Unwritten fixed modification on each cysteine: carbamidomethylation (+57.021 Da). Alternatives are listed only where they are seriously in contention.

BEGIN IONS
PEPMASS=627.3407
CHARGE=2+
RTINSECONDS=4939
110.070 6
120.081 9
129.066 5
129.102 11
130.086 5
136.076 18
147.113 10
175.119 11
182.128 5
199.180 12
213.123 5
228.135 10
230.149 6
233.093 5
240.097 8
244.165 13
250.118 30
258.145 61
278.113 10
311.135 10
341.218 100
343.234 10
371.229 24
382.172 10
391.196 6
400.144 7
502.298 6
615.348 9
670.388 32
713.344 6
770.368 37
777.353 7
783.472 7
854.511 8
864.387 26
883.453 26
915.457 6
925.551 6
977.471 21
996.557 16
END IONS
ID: SGIIIGAEGDPPK (prob. 0.99)
Mods: none
Monoisotopic mass: 1252.6663 Da
Error: +0.4 ppm
Cleavages seen: 7 of 12
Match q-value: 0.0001
From protein: Sodium/calcium exchanger 2 (SLC8A2, Q9UPR5)
Protein positions: 266-278
Species: Homo sapiens
Stretches of unproven order: S1-I3, A7-D10
Fragment annotation: 341.218 = y3 | 258.145 = b3 | 770.368 = y8 | 883.453 = y9 | 371.229 = b4 | 244.165 = y2 | 129.102 = y1-18 | 343.234 = a4 | 147.113 = y1 | 230.149 = a3 | 713.344 = y7 | 129.066 = int. GA | 130.086 = y1-17
Likely interfering peptide: NYLSCDVEVR, charge 2, m/z 627.79; its peaks: 175.119 = y1 | 278.113 = b2 | 391.196 = b3 | 502.298 = y4 | 777.353 = y6 | 864.387 = y7 | 977.471 = y8

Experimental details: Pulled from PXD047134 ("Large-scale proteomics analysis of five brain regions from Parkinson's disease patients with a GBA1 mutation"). This sample is of Homo sapiens origin. Conditions of this sample: material: brain tissue; clinical group: idiopathic Parkinson's disease. Protease for the digest: trypsin. Peptides were fragmented with HCD and the spectra were recorded on Q Exactive HF.